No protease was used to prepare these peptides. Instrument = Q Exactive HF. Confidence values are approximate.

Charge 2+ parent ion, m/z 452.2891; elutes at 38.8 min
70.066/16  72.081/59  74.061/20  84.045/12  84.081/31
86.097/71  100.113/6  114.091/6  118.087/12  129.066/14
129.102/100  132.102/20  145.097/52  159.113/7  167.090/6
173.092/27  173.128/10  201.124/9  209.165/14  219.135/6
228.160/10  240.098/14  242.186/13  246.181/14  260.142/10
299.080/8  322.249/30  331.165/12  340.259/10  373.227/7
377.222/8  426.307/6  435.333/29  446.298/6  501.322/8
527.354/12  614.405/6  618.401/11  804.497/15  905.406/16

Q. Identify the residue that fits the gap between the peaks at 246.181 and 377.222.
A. Taking the difference yields 131.041, in agreement with methionine (M), residue mass 131.040.

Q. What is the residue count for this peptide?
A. 8 residues.

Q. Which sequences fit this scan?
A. TALKIMKV [very strong, 99%]

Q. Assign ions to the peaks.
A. V immonium = 72.081; a1 = 74.061; K-17 immonium = 84.081; L/I immonium = 86.097; y1 = 118.087; a2 = 145.097; b2 = 173.092; y2 = 246.181; int KIM = 373.227; y3 = 377.222; int ALKI = 426.307; int KIMK = 501.322; b5 = 527.354; y5 = 618.401

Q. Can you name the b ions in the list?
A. b2 and b5.

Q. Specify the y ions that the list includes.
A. y1, y2, y3 and y5.

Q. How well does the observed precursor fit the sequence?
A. We calculate m/z 452.2884, so the error is +1.5 ppm.

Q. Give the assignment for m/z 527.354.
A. The annotation at m/z 527.354 is b5, which stands for the first 5 residues (TALKI), charge 1+.